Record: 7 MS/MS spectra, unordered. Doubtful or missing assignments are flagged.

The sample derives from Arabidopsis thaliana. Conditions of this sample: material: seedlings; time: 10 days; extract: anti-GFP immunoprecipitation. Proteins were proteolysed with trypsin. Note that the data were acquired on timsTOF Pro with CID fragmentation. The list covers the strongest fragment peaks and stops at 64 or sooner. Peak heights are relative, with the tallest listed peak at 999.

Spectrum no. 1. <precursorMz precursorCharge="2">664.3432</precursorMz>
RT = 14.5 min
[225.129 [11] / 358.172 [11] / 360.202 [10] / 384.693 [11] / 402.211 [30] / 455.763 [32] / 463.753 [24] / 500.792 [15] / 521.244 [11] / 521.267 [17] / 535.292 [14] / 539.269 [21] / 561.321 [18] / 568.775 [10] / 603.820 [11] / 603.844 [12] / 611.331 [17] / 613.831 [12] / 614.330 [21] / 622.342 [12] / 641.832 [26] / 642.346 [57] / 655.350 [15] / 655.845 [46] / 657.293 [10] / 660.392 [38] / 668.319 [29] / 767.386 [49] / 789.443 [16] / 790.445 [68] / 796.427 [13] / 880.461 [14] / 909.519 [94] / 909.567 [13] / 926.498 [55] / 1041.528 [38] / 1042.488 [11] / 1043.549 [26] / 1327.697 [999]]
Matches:
1. TK(+57.02)DHEVLIC(+57.02)R (confidence 35%)
2. something else (confidence 65%)
Marked peaks:
[225.129 [11] <n/a> / 358.172 [11] <n/a> / 360.202 [10] <n/a> / 384.693 [11] <n/a> / 402.211 [30] <n/a> / 455.763 [32] <n/a> / 463.753 [24] <y7^2> / 500.792 [15] <n/a> / 521.244 [11] <n/a> / 521.267 [17] <y8^2> / 535.292 [14] <n/a> / 539.269 [21] <b4> / 561.321 [18] <y4> / 568.775 [10] <b9-NH3^2> / 603.820 [11] <n/a> / 603.844 [12] <n/a> / 611.331 [17] <n/a> / 613.831 [12] <y9^2> / 614.330 [21] <n/a> / 622.342 [12] <n/a> / 641.832 [26] <n/a> / 642.346 [57] <n/a> / 655.350 [15] <precursor-H2O^2> / 655.845 [46] <n/a> / 657.293 [10] <n/a> / 660.392 [38] <y5> / 668.319 [29] <n/a> / 767.386 [49] <n/a> / 789.443 [16] <y6> / 790.445 [68] <n/a> / 796.427 [13] <n/a> / 880.461 [14] <b7> / 909.519 [94] <n/a> / 909.567 [13] <n/a> / 926.498 [55] <y7> / 1041.528 [38] <y8> / 1042.488 [11] <n/a> / 1043.549 [26] <n/a> / 1327.697 [999] <precursor>]

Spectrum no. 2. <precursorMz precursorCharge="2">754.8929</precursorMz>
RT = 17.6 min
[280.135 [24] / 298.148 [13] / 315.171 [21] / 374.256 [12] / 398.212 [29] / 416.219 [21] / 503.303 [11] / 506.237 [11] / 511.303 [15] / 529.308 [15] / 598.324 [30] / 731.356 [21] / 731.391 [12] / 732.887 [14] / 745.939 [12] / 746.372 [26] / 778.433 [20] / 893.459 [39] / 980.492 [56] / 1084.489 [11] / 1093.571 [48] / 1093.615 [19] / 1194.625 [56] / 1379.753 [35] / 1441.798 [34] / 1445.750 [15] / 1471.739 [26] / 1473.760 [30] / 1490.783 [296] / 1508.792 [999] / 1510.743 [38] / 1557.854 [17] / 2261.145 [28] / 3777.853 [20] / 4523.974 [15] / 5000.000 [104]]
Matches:
1. EK(+57.02)TLSDQFEAKR (confidence 65%)
2. (+57.02)-EKTLSDQFEAKR (confidence 5%)
3. something else (confidence 30%)
Marked peaks (first sequence):
[280.135 [24] <n/a> / 298.148 [13] <b2-NH3> / 315.171 [21] <b2> / 374.256 [12] <y3> / 398.212 [29] <b3-H2O> / 416.219 [21] <b3> / 503.303 [11] <y4> / 506.237 [11] <n/a> / 511.303 [15] <b4-H2O> / 529.308 [15] <b4> / 598.324 [30] <b5-H2O> / 731.356 [21] <b6> / 731.391 [12] <n/a> / 732.887 [14] <n/a> / 745.939 [12] <n/a> / 746.372 [26] <n/a> / 778.433 [20] <y6> / 893.459 [39] <y7> / 980.492 [56] <y8> / 1084.489 [11] <n/a> / 1093.571 [48] <y9> / 1093.615 [19] <n/a> / 1194.625 [56] <y10> / 1379.753 [35] <y11> / 1441.798 [34] <n/a> / 1445.750 [15] <n/a> / 1471.739 [26] <n/a> / 1473.760 [30] <n/a> / 1490.783 [296] <n/a> / 1508.792 [999] <precursor> / 1510.743 [38] <n/a> / 1557.854 [17] <n/a> / 2261.145 [28] <n/a> / 3777.853 [20] <n/a> / 4523.974 [15] <n/a> / 5000.000 [104] <n/a>]

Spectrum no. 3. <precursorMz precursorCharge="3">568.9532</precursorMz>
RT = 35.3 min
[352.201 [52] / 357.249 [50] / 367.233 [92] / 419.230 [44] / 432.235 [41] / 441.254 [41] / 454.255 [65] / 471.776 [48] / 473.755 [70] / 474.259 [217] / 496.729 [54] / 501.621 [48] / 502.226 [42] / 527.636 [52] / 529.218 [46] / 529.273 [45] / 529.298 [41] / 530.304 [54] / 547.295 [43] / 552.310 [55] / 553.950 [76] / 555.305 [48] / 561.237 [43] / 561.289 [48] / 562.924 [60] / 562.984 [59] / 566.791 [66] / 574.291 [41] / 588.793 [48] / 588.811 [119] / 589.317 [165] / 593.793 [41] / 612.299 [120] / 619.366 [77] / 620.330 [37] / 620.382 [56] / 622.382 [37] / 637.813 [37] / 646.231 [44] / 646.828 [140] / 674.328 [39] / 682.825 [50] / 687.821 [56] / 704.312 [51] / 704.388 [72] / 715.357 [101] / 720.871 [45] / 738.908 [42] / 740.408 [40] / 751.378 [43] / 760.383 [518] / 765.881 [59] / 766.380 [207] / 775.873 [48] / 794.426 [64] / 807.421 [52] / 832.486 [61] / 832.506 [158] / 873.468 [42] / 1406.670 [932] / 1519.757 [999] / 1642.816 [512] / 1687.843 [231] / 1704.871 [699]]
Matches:
1. K(+57.02)LDDTEFRNPWAR (confidence 70%)
2. (+57.02)-KLDDTEFRNPWAR (confidence 20%)
Marked peaks (first sequence):
[352.201 [52] <n/a> / 357.249 [50] <n/a> / 367.233 [92] <n/a> / 419.230 [44] <n/a> / 432.235 [41] <y3> / 441.254 [41] <n/a> / 454.255 [65] <n/a> / 471.776 [48] <n/a> / 473.755 [70] <y7^2> / 474.259 [217] <n/a> / 496.729 [54] <n/a> / 501.621 [48] <n/a> / 502.226 [42] <n/a> / 527.636 [52] <n/a> / 529.218 [46] <n/a> / 529.273 [45] <y8-H2O^2> / 529.298 [41] <y4> / 530.304 [54] <n/a> / 547.295 [43] <n/a> / 552.310 [55] <n/a> / 553.950 [76] <n/a> / 555.305 [48] <n/a> / 561.237 [43] <n/a> / 561.289 [48] <n/a> / 562.924 [60] <n/a> / 562.984 [59] <n/a> / 566.791 [66] <n/a> / 574.291 [41] <n/a> / 588.793 [48] <b9^2> / 588.811 [119] <y9^2> / 589.317 [165] <y9^2+i> / 593.793 [41] <n/a> / 612.299 [120] <b5-H2O> / 619.366 [77] <n/a> / 620.330 [37] <n/a> / 620.382 [56] <n/a> / 622.382 [37] <n/a> / 637.813 [37] <y10-NH3^2> / 646.231 [44] <n/a> / 646.828 [140] <n/a> / 674.328 [39] <n/a> / 682.825 [50] <n/a> / 687.821 [56] <n/a> / 704.312 [51] <n/a> / 704.388 [72] <n/a> / 715.357 [101] <n/a> / 720.871 [45] <n/a> / 738.908 [42] <n/a> / 740.408 [40] <n/a> / 751.378 [43] <y12-H2O^2> / 760.383 [518] <y12^2> / 765.881 [59] <b12^2> / 766.380 [207] <n/a> / 775.873 [48] <n/a> / 794.426 [64] <n/a> / 807.421 [52] <n/a> / 832.486 [61] <n/a> / 832.506 [158] <n/a> / 873.468 [42] <n/a> / 1406.670 [932] <y11> / 1519.757 [999] <y12> / 1642.816 [512] <n/a> / 1687.843 [231] <n/a> / 1704.871 [699] <precursor>]

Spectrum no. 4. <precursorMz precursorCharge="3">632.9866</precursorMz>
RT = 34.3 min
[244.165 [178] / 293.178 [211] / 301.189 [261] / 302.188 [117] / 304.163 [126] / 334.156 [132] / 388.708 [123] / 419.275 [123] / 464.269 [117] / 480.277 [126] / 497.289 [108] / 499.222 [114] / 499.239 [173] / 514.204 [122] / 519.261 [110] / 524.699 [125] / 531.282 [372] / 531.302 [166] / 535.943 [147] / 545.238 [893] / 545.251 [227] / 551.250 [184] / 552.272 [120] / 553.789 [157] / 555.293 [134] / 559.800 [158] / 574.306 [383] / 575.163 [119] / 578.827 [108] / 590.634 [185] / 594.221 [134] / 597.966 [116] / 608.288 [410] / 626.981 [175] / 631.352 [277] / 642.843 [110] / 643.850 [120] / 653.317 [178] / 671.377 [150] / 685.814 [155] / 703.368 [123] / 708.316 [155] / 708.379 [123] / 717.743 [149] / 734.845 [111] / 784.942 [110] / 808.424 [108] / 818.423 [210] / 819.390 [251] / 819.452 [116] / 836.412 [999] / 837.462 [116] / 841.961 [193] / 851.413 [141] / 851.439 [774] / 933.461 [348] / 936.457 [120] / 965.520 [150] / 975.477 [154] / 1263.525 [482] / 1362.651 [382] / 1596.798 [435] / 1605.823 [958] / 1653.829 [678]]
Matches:
1. KYPGGAFDPLGYSK(+57.02)DPK (confidence 45%)
2. KYPGGAFDPLGYSKD(+57.02)PK (confidence 15%)
3. KYPGGAFDPLGYSKDPK(+57.02) (confidence 10%)
4. something else (confidence 30%)
Marked peaks (first sequence):
[244.165 [178] <y2> / 293.178 [211] <n/a> / 301.189 [261] <n/a> / 302.188 [117] <n/a> / 304.163 [126] <n/a> / 334.156 [132] <n/a> / 388.708 [123] <y6-H2O^2> / 419.275 [123] <n/a> / 464.269 [117] <n/a> / 480.277 [126] <n/a> / 497.289 [108] <n/a> / 499.222 [114] <n/a> / 499.239 [173] <n/a> / 514.204 [122] <n/a> / 519.261 [110] <n/a> / 524.699 [125] <n/a> / 531.282 [372] <y9^2> / 531.302 [166] <n/a> / 535.943 [147] <n/a> / 545.238 [893] <PGGAFD internal> / 545.251 [227] <n/a> / 551.250 [184] <YSK(+57.02)D internal> / 552.272 [120] <b11^2> / 553.789 [157] <n/a> / 555.293 [134] <n/a> / 559.800 [158] <n/a> / 574.306 [383] <b6> / 575.163 [119] <n/a> / 578.827 [108] <n/a> / 590.634 [185] <n/a> / 594.221 [134] <n/a> / 597.966 [116] <n/a> / 608.288 [410] <n/a> / 626.981 [175] <precursor-H2O^3> / 631.352 [277] <y5> / 642.843 [110] <n/a> / 643.850 [120] <n/a> / 653.317 [178] <y11-H2O^2> / 671.377 [150] <n/a> / 685.814 [155] <n/a> / 703.368 [123] <b7-H2O> / 708.316 [155] <n/a> / 708.379 [123] <n/a> / 717.743 [149] <n/a> / 734.845 [111] <n/a> / 784.942 [110] <n/a> / 808.424 [108] <n/a> / 818.423 [210] <n/a> / 819.390 [251] <n/a> / 819.452 [116] <n/a> / 836.412 [999] <b8> / 837.462 [116] <n/a> / 841.961 [193] <n/a> / 851.413 [141] <y7> / 851.439 [774] <n/a> / 933.461 [348] <b9> / 936.457 [120] <n/a> / 965.520 [150] <n/a> / 975.477 [154] <n/a> / 1263.525 [482] <n/a> / 1362.651 [382] <n/a> / 1596.798 [435] <n/a> / 1605.823 [958] <y15> / 1653.829 [678] <b15>]

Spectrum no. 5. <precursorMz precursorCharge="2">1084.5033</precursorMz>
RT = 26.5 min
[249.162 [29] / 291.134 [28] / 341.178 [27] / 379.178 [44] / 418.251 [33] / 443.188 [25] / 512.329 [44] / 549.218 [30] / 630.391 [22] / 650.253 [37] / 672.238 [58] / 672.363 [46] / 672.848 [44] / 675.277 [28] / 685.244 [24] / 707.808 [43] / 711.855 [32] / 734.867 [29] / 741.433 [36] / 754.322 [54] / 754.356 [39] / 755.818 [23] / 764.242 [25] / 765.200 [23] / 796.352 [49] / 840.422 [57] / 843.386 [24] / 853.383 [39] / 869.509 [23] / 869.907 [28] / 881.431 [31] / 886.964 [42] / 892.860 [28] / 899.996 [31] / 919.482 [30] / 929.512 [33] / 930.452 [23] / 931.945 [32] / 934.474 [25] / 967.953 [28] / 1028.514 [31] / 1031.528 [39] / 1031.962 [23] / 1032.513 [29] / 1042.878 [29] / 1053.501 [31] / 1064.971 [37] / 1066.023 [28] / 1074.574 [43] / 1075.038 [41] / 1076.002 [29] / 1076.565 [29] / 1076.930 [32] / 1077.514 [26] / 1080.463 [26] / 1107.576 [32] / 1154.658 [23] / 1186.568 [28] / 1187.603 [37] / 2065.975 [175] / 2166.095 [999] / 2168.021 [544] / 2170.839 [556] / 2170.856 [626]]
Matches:
1. (+57.02)-INKVC(+57.02)PVC(+57.02)SAEVSTSTSGQS (confidence 30%)
2. INK(+57.02)VC(+57.02)PVC(+57.02)SAEVSTSTSGQS (confidence 5%)
3. something else (confidence 65%)
Marked peaks (first sequence):
[249.162 [29] <n/a> / 291.134 [28] <y3> / 341.178 [27] <n/a> / 379.178 [44] <n/a> / 418.251 [33] <n/a> / 443.188 [25] <n/a> / 512.329 [44] <b4> / 549.218 [30] <y6-NH3> / 630.391 [22] <n/a> / 650.253 [37] <y7-NH3> / 672.238 [58] <n/a> / 672.363 [46] <b5> / 672.848 [44] <n/a> / 675.277 [28] <n/a> / 685.244 [24] <n/a> / 707.808 [43] <n/a> / 711.855 [32] <n/a> / 734.867 [29] <n/a> / 741.433 [36] <n/a> / 754.322 [54] <y8> / 754.356 [39] <n/a> / 755.818 [23] <n/a> / 764.242 [25] <n/a> / 765.200 [23] <n/a> / 796.352 [49] <n/a> / 840.422 [57] <n/a> / 843.386 [24] <n/a> / 853.383 [39] <y9> / 869.509 [23] <n/a> / 869.907 [28] <n/a> / 881.431 [31] <n/a> / 886.964 [42] <n/a> / 892.860 [28] <n/a> / 899.996 [31] <n/a> / 919.482 [30] <n/a> / 929.512 [33] <n/a> / 930.452 [23] <b17-H2O^2> / 931.945 [32] <n/a> / 934.474 [25] <n/a> / 967.953 [28] <b18^2> / 1028.514 [31] <b8> / 1031.528 [39] <n/a> / 1031.962 [23] <b19^2> / 1032.513 [29] <n/a> / 1042.878 [29] <n/a> / 1053.501 [31] <n/a> / 1064.971 [37] <n/a> / 1066.023 [28] <n/a> / 1074.574 [43] <n/a> / 1075.038 [41] <n/a> / 1076.002 [29] <precursor-NH3^2> / 1076.565 [29] <n/a> / 1076.930 [32] <n/a> / 1077.514 [26] <n/a> / 1080.463 [26] <n/a> / 1107.576 [32] <n/a> / 1154.658 [23] <n/a> / 1186.568 [28] <b10> / 1187.603 [37] <n/a> / 2065.975 [175] <n/a> / 2166.095 [999] <n/a> / 2168.021 [544] <n/a> / 2170.839 [556] <n/a> / 2170.856 [626] <n/a>]

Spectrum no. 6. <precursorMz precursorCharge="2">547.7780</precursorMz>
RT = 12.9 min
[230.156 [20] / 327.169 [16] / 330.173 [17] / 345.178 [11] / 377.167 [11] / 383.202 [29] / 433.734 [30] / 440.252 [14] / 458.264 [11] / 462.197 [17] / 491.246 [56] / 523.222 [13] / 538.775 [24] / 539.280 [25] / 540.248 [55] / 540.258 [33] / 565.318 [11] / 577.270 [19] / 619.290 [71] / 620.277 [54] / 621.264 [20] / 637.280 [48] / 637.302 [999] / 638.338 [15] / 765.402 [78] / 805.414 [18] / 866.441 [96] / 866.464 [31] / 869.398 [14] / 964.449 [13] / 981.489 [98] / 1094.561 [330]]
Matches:
1. LDTKPYSDR (confidence 99%)
PTMs: none | Monoisotopic mass: 1093.5404 Da | Mass error: +1.0 ppm
Marked peaks:
[230.156 [20] <n/a> / 327.169 [16] <DTK-H2O internal> / 330.173 [17] <b3> / 345.178 [11] <DTK internal> / 377.167 [11] <n/a> / 383.202 [29] <y6^2> / 433.734 [30] <y7^2> / 440.252 [14] <b4-H2O> / 458.264 [11] <b4> / 462.197 [17] <n/a> / 491.246 [56] <y8^2> / 523.222 [13] <y4-NH3> / 538.775 [24] <precursor-H2O^2> / 539.280 [25] <precursor-NH3^2> / 540.248 [55] <y4> / 540.258 [33] <n/a> / 565.318 [11] <n/a> / 577.270 [19] <n/a> / 619.290 [71] <y5-H2O> / 620.277 [54] <y5-NH3> / 621.264 [20] <n/a> / 637.280 [48] <n/a> / 637.302 [999] <y5> / 638.338 [15] <n/a> / 765.402 [78] <y6> / 805.414 [18] <b7> / 866.441 [96] <y7> / 866.464 [31] <n/a> / 869.398 [14] <n/a> / 964.449 [13] <y8-NH3> / 981.489 [98] <y8> / 1094.561 [330] <precursor>]

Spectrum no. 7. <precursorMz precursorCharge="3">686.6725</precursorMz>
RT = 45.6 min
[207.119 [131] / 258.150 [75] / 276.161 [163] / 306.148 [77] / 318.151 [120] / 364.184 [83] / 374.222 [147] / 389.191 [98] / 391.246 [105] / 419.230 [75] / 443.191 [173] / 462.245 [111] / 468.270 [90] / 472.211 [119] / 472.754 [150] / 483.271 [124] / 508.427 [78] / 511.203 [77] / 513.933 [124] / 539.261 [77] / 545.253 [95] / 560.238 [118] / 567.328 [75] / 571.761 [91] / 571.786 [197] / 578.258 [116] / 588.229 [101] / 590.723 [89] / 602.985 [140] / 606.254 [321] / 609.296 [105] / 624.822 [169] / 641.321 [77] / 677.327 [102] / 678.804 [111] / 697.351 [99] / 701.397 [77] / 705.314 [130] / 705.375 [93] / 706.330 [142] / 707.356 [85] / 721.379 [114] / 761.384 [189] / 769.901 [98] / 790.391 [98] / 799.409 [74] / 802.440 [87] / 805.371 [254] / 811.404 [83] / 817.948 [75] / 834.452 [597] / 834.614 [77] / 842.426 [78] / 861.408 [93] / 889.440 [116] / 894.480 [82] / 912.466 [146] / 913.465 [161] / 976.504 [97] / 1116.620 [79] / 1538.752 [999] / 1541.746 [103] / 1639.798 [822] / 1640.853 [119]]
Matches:
1. FSALTPDETYVPKAFDEK (confidence 90%)
PTMs: none | Monoisotopic mass: 2056.9993 Da | Mass error: -1.8 ppm | Protein match: Albumin (ALB, P02769) | Location: 511-528
Marked peaks:
[207.119 [131] <n/a> / 258.150 [75] <y2-H2O> / 276.161 [163] <y2> / 306.148 [77] <b3> / 318.151 [120] <n/a> / 364.184 [83] <n/a> / 374.222 [147] <n/a> / 389.191 [98] <n/a> / 391.246 [105] <n/a> / 419.230 [75] <b4> / 443.191 [173] <n/a> / 462.245 [111] <n/a> / 468.270 [90] <n/a> / 472.211 [119] <n/a> / 472.754 [150] <n/a> / 483.271 [124] <n/a> / 508.427 [78] <n/a> / 511.203 [77] <n/a> / 513.933 [124] <n/a> / 539.261 [77] <n/a> / 545.253 [95] <n/a> / 560.238 [118] <n/a> / 567.328 [75] <n/a> / 571.761 [91] <n/a> / 571.786 [197] <n/a> / 578.258 [116] <n/a> / 588.229 [101] <n/a> / 590.723 [89] <n/a> / 602.985 [140] <n/a> / 606.254 [321] <n/a> / 609.296 [105] <y5> / 624.822 [169] <n/a> / 641.321 [77] <n/a> / 677.327 [102] <n/a> / 678.804 [111] <n/a> / 697.351 [99] <n/a> / 701.397 [77] <n/a> / 705.314 [130] <PDETYV internal> / 705.375 [93] <n/a> / 706.330 [142] <n/a> / 707.356 [85] <n/a> / 721.379 [114] <n/a> / 761.384 [189] <n/a> / 769.901 [98] <n/a> / 790.391 [98] <n/a> / 799.409 [74] <n/a> / 802.440 [87] <n/a> / 805.371 [254] <n/a> / 811.404 [83] <y14-H2O^2> / 817.948 [75] <n/a> / 834.452 [597] <y7> / 834.614 [77] <n/a> / 842.426 [78] <n/a> / 861.408 [93] <b8> / 889.440 [116] <n/a> / 894.480 [82] <n/a> / 912.466 [146] <y16^2> / 913.465 [161] <n/a> / 976.504 [97] <n/a> / 1116.620 [79] <n/a> / 1538.752 [999] <y13> / 1541.746 [103] <n/a> / 1639.798 [822] <y14> / 1640.853 [119] <n/a>]